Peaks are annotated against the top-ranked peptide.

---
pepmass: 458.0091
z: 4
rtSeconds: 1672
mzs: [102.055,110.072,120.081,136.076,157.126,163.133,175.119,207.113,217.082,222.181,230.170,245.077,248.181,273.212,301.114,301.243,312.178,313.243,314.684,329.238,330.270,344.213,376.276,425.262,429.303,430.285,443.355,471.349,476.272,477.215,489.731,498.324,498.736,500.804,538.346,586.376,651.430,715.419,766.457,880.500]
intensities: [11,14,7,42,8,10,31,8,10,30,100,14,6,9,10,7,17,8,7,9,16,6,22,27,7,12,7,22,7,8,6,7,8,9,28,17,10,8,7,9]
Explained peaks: [(175.119, "y1"), (312.178, "y2"), (425.262, "y3"), (538.346, "y4"), (651.430, "y5"), (766.457, "y6"), (880.500, "y7"), (476.272, "y8(2+)"), (471.349, "b2"), (586.376, "b3"), (715.419, "b4"), (330.270, "a1"), (443.355, "a2"), (217.082, "DE-28 internal"), (245.077, "DE internal"), (301.114, "AND internal"), (102.055, "imm E"), (110.072, "imm H"), (136.076, "imm Y"), (230.170, "intact tag")]
Proposed peptide: K[+229.1629]LDEYANDIIIHR
Estimated confidence: 98%
PTMs: a TMT 6/10/11-plex tag on K1; Formula: C79[13C]4H134N21[15N]O24; Monoisotopic mass: 1828.0046 Da; Precursor mass error: +1.5 ppm; Observed mass: 1828.007 Da

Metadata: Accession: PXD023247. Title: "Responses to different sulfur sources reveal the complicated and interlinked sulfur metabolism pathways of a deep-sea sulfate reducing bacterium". Organism(s): Oceanidesulfovibrio marinus. Digestion was done with trypsin. The spectra come from Q Exactive Plus, and fragmentation was by HCD.